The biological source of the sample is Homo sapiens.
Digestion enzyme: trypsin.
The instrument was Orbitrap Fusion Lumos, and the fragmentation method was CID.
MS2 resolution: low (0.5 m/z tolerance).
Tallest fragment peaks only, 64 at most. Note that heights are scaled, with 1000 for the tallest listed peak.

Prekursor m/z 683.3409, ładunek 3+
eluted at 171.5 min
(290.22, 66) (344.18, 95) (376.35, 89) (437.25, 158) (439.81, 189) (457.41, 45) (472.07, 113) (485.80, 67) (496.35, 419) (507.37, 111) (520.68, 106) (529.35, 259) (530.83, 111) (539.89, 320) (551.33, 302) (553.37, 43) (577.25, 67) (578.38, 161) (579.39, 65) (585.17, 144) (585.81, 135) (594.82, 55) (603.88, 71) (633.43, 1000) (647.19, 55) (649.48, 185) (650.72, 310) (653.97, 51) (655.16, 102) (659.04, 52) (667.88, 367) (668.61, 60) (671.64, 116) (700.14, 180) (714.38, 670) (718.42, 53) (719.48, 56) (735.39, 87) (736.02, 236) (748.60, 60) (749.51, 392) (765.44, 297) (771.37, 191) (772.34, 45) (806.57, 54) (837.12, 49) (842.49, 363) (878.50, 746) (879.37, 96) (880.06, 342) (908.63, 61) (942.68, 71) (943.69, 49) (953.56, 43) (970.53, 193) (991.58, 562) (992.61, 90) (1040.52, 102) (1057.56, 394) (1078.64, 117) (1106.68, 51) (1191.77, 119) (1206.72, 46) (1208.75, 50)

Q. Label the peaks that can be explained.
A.
ion	m/z
y2	290.22
y3	437.25
b5^2+	439.81
y7^2+	485.80
b6^2+	496.35
y8^2+	529.35
b7-H2O^2+	530.83
b7^2+	539.89
y4	551.33
b2	579.39
y9^2+	585.81
b8^2+	603.88
y10-H2O^2+	633.43
b9-H2O^2+	659.04
b9^2+	667.88
y5	714.38
y12^2+	735.39
b10^2+	749.51
b4	765.44
b11^2+	806.57
y6	842.49
b5	878.50
b5 13C	879.37
b12^2+	880.06
y7-NH3	953.56
y7	970.53
b6	991.58
b6 13C	992.61
y8-NH3	1040.52
y8	1057.56
b7	1078.64
b8	1206.72

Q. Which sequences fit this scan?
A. {"(tmt)-YWGEIISQQYNFDR": "99%"}

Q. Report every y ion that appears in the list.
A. y2, y3, y4, y5, y6, y7, y8, y9 and y12.

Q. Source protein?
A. Insulin-degrading enzyme (IDE, P14735), residues 907 to 920.

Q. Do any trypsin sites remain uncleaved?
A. It has none.